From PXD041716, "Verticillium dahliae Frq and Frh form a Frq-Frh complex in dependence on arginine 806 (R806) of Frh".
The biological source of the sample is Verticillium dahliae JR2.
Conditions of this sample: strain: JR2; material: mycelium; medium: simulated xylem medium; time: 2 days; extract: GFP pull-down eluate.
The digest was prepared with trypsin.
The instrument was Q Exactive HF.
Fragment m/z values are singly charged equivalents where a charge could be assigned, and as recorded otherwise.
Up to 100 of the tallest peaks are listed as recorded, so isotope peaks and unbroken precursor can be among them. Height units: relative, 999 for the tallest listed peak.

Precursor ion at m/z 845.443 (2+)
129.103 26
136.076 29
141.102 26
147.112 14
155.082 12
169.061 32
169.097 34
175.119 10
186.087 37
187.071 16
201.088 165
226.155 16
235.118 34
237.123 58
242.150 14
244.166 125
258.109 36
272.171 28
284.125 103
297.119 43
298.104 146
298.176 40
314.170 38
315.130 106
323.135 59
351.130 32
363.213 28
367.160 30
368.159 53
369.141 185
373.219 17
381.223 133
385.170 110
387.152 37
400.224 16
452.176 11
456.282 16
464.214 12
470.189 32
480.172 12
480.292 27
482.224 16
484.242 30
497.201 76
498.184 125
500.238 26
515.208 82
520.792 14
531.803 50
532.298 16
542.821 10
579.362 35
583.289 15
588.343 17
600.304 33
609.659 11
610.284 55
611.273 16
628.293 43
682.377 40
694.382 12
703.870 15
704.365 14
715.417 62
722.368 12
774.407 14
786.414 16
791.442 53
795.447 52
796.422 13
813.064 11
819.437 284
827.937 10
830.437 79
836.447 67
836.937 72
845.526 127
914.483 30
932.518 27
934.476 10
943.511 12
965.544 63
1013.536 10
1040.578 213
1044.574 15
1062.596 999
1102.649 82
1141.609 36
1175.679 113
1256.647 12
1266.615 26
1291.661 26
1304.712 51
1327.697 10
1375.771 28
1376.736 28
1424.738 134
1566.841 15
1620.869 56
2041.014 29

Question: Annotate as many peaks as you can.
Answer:
147.11 y1 +K
244.17 y2 +P
381.22 y3 +H
480.29 y4 +V
579.36 y5 +V
694.38 y6 +D
795.45 y7 +T
965.54 y9 +GL
1062.60 y10 +P
531.80 y10²⁺
1175.68 y11 +L
588.34 y11²⁺
1304.71 y12 +E
1375.77 y13 +A
186.09 b2 +QG
315.13 b3 +E
515.21 b5 +AE
628.29 b6 +L
129.10 y1-H2O
226.16 y2-H2O
363.21 y3-H2O
1044.57 y10-H2O
169.06 b2-NH3
297.12 b3-H2O
298.10 b3-NH3
368.16 b4-H2O
369.14 b4-NH3
497.20 b5-H2O
498.18 b5-NH3
610.28 b6-H2O
611.27 b6-NH3
1291.66 b13-H2O
836.45 parent-H2O²⁺
836.94 parent-NH3²⁺
155.08 int. PG
187.07 int. GE
201.09 int. EA
235.12 int. HP
258.11 int. GEA
314.17 int. AEL
387.15 int. GEAE
484.24 int. PGLTD

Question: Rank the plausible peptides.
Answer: QGEAELPGLTDVVHPK (prob. 99%)

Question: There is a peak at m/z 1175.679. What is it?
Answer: For m/z 1175.679, the assignment is y11: the last 11 residues (LPGLTDVVHPK), charge 1+.

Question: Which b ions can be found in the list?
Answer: b2, b3, b5 and b6.